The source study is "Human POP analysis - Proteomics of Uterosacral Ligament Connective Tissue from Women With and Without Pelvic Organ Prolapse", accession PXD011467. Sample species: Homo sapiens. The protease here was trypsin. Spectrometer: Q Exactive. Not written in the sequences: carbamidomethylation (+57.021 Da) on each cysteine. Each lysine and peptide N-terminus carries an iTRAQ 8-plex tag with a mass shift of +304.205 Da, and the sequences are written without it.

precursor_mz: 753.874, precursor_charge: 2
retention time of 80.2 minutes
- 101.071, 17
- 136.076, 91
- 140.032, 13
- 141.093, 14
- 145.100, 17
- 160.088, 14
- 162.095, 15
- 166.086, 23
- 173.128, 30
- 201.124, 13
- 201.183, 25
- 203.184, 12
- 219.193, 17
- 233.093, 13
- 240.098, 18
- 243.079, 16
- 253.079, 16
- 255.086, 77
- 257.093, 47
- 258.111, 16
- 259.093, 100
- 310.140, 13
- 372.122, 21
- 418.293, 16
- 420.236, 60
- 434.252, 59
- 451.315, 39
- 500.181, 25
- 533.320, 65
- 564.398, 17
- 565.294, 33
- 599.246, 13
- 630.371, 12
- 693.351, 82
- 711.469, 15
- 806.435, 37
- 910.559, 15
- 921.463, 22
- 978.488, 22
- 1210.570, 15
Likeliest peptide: EMQLDGYSIF
Reliability: almost certain, 99%
Other possibilities: none in contention
Modifications: only the fixed ones
Elemental formula: C61[13C]7H103N14[15N]O21S
Intensity explained: 34%
Backbone bonds with an ion: 7 of 9
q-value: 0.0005
Taxon: Homo sapiens
Precursor neutral mass: 1505.733 Da
Residues the ladder does not order: Y7-I9
Assignments: 166.086 y1, 434.252 b1, 565.294 b2, 693.351 b3, 806.435 b4, 921.463 b5, 978.488 b6, 1210.570 b8-18, 101.071 imm Q, 136.076 imm Y